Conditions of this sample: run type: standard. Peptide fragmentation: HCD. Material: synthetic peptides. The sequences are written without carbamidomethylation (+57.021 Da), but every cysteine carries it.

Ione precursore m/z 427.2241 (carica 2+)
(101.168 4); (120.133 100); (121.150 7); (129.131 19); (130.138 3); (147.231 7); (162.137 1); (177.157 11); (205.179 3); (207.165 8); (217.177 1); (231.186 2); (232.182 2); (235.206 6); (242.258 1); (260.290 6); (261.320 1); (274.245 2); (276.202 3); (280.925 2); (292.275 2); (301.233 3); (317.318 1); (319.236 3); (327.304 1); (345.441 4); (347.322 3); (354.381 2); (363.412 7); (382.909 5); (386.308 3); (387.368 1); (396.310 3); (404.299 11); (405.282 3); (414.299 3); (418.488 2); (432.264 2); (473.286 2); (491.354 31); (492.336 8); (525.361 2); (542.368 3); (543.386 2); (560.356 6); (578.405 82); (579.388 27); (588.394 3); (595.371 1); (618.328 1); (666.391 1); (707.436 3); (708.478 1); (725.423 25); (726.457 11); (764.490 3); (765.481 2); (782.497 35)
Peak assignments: none made
Call: AGFSSGSLK, 0.60